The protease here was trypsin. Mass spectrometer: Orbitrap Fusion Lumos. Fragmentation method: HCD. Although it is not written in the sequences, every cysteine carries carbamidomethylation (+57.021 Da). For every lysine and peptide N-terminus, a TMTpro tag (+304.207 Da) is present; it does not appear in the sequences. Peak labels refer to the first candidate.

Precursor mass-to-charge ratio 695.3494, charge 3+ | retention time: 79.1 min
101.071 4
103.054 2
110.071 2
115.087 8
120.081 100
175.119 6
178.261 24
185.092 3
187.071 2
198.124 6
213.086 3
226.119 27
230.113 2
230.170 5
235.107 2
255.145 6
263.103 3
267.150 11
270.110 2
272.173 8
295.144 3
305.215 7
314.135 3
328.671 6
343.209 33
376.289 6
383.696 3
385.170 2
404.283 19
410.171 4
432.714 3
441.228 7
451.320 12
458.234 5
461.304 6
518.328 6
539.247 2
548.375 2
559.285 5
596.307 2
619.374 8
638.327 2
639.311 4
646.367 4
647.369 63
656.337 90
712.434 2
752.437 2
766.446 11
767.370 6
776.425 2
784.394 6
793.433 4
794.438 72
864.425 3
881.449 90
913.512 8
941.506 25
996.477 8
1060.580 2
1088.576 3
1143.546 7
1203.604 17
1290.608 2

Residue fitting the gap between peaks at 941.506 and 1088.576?
The difference is 147.070, which corresponds to phenylalanine (F), residue mass 147.068.

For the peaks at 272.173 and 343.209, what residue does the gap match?
The spacing comes out at 71.036. That corresponds to alanine (A), residue mass 71.037.

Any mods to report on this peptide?
No, none.

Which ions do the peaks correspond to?
| m/z | ion |
|---|---|
| 175.119 | y1 +R |
| 272.173 | y2 +P |
| 343.209 | y3 +A |
| 458.234 | y4 +D |
| 559.285 | y5 +T |
| 656.337 | y6 +P |
| 328.671 | y6^2 |
| 784.394 | y7 +Q |
| 881.449 | y8 +P |
| 441.228 | y8^2 |
| 996.477 | y9 +D |
| 1143.546 | y10 +F |
| 1290.608 | y11 +F |
| 404.283 | b1 +V |
| 461.304 | b2 +G |
| 518.328 | b3 +G |
| 647.369 | b4 +E |
| 794.438 | b5 +F |
| 941.506 | b6 +F |
| 1088.576 | b7 +F |
| 1203.604 | b8 +D |
| 255.145 | y2-NH3 |
| 638.327 | y6-H2O |
| 639.311 | y6-NH3 |
| 767.370 | y7-NH3 |
| 383.696 | y7-H2O^2 |
| 864.425 | y8-NH3 |
| 432.714 | y8-NH3^2 |
| 776.425 | b5-H2O |
| 376.289 | a1 |
| 619.374 | a4 |
| 766.446 | a5 |
| 913.512 | a6 |
| 1060.580 | a7 |
| 185.092 | int. DP-CO |
| 187.071 | int. GE |
| 198.124 | int. PQ-CO |
| 213.086 | int. DP |
| 226.119 | int. PQ |
| 235.107 | int. FD-CO |
| 263.103 | int. FD |
| 267.150 | int. FF-CO |
| 295.144 | int. FF |
| 314.135 | int. PTD |
| 385.170 | int. PTDA |
| 410.171 | int. FFD |
| 539.247 | int. PQPTD |
| 101.071 | Imm-Q |
| 120.081 | Imm-F |
| 305.215 | cleaved tag |

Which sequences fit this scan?
VGGEFFFDPQPTDAPR
Conf.: fairly high, 90%